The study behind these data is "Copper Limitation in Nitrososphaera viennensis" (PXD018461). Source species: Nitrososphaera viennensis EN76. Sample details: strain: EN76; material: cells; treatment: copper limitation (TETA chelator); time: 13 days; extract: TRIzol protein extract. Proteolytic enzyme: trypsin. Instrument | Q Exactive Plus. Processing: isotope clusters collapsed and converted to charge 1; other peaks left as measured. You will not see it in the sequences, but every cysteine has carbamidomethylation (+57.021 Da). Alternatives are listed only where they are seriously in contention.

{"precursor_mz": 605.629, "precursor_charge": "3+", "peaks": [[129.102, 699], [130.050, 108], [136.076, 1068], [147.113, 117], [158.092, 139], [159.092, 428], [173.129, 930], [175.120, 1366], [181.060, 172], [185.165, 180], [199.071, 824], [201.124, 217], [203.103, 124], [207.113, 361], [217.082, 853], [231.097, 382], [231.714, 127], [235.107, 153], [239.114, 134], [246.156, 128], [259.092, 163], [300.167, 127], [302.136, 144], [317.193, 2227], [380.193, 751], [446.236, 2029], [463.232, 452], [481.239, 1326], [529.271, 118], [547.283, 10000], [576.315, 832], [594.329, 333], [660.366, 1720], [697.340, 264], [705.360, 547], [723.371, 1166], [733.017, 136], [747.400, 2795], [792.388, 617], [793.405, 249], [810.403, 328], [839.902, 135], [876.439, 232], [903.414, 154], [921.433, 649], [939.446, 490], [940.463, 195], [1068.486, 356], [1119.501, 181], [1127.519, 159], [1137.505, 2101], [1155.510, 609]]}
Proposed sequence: ELHTIESEESITEAAR (near certain, 99%)
PTMs: none; Elemental formula: C75H123N21O31; Calculated monoisotopic mass: 1813.8694 Da; Matched intensity: 88%; Backbone bonds with an ion: 13 of 15; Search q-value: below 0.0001
Labelled peaks: 547.283 = y5+; 747.400 = y7+; 317.193 = y3+; 1137.505 = b10-H2O+; 446.236 = y4+; 660.366 = y6+; 175.120 = y1+; 481.239 = b4+; 723.371 = b6+; 173.129 = int(SI-CO); 217.082 = int(ES); 576.315 = b5-H2O+; 199.071 = int(ES-H2O); 380.193 = b3+; 921.433 = b8-H2O+; 792.388 = b7-H2O+; 1155.510 = b10+; 705.360 = b6-H2O+; 939.446 = b8+; 463.232 = b4-H2O+; 231.097 = int(TE); 1068.486 = b9+; 594.329 = b5+; 810.403 = b7+; 876.439 = y8+; 201.124 = int(SI); 259.092 = int(EE); 1127.519 = a10+; 302.136 = int(TEA); 158.092 = y1-NH3+; 239.114 = int(HT); 246.156 = y2+; 300.167 = y3-NH3+; 203.103 = int(TE-CO); 529.271 = y5-H2O+